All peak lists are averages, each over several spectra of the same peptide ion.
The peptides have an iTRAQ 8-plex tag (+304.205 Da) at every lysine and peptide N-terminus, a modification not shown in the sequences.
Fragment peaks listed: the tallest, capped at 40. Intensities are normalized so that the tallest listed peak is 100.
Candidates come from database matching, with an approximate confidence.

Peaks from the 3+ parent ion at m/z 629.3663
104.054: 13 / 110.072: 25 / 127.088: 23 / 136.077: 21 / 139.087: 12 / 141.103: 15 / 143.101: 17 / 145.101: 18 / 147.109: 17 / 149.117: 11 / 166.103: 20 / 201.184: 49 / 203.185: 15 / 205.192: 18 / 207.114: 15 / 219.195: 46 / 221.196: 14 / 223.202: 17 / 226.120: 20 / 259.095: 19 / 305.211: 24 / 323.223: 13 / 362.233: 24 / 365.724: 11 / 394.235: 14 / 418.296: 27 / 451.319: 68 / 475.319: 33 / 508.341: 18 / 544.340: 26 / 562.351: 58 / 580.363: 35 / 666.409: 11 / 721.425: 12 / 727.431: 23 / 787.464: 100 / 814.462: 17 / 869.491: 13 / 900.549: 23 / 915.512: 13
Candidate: GISPAGLATSFEK
Conf.: 99%
Modifications: only the fixed ones
Molecular formula: C71[13C]14H140N20[15N]2O25
Monoisotopic mass: 1885.0770 Da
Intensity explained: 48%
Bonds covered: 10 of 12
Source protein: Metalloprotease LoiP (loiP, P25894)
Taxon: Escherichia coli
Stretches of unproven order: P4-G6
Assigned peaks: y1 +K = 451.319, y2 +E = 580.363, y3 +F = 727.431, y4 +S = 814.462, y5 +T = 915.512, b1 +G = 362.233, b2 +I = 475.319, b3 +S = 562.351, b6 +PAG = 787.464, b7 +L = 900.549, b3-18 = 544.340, int. PAG = 226.120, cleaved tag = 305.211

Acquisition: Biological source: Escherichia coli. Fragmentation used: HCD.